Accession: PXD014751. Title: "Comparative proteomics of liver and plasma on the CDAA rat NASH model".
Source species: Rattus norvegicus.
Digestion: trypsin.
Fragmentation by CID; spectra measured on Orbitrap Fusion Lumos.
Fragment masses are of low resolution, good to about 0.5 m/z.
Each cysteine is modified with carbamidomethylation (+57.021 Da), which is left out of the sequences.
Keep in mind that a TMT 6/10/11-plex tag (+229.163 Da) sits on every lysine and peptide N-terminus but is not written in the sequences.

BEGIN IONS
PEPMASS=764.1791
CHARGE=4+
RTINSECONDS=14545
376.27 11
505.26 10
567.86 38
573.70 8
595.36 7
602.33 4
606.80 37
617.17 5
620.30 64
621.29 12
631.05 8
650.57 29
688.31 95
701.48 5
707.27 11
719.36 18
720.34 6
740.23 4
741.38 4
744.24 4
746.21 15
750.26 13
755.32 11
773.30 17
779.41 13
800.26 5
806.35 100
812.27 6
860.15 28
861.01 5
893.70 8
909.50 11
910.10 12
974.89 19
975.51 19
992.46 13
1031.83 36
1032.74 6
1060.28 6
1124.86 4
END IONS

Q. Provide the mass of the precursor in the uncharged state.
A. (m/z − 1.00728) × 4 = 3052.687 Da.

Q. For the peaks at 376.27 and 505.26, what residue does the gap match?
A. The observed gap, 128.99, agrees with the residue mass of glutamate (E), 129.04.

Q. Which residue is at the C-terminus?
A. Lysine, symbol K.

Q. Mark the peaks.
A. 376.27 y1 | 505.26 y2 | 595.36 b9++ | 602.33 y3-H2O | 620.30 y3 | 621.29 y3 M+1 | 631.05 b10++ | 701.48 y4-H2O | 719.36 y4 | 720.34 y4 M+1 | 806.35 y5 | 860.15 b12++ | 909.50 b13++ | 974.89 b14++ | 975.51 b7 | 992.46 y7 | 1031.83 b15++ | 1060.28 b16++ | 1124.86 b17++

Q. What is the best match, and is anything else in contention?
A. TLGVDFIDVATKVMIGESVDEK
Conf.: almost certain, 99%

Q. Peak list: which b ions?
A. b7, b9, b10, b12, b13, b14, b15, b16 and b17.